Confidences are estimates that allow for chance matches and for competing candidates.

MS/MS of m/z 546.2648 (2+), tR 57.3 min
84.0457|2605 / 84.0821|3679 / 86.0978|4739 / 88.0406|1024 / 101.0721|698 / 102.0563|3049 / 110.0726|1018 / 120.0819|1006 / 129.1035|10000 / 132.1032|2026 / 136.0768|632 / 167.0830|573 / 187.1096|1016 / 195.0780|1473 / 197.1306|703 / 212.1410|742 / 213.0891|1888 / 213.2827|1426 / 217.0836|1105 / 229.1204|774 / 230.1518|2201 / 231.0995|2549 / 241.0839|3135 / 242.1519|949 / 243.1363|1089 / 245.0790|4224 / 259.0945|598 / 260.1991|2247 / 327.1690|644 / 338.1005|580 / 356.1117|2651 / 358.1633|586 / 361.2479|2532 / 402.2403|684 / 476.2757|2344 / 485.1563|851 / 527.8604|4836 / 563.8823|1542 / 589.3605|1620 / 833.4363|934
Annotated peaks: 84.0457 (E-H2O immonium), 84.0821 (K-NH3 immonium), 86.0978 (L/I immonium), 88.0406 (D immonium), 102.0563 (a1), 132.1032 (y1), 231.0995 (a2), 241.0839 (b2-H2O), 259.0945 (b2), 260.1991 (y2), 356.1117 (b3-H2O), 358.1633 (internal DEL), 361.2479 (y3), 476.2757 (y4), 485.1563 (b4-H2O), 589.3605 (y5), 833.4363 (y7)
Rank 1: EEDELDTKL
Est. probability: 99%
Modified residues: none; Molecular formula: C45H74N10O21; Calculated mass: 1090.5030 Da; Error: +11.0 ppm; Bonds covered: 6 of 8; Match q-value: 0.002; Source protein: Astrocytic phosphoprotein PEA-15 (PEA15, Q15121); Location: 91-99; Neutral mass: 1090.515 Da

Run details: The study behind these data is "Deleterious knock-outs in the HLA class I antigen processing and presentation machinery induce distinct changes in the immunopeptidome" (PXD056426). This sample is of Homo sapiens origin. Recorded for this sample: strain: HAP1; material: cultured cells; extract: HLA class I immunopeptides (W6/32 immunoprecipitation). The peptides were measured without protease digestion. Instrument used: Q Exactive HF. Fragmentation used: HCD.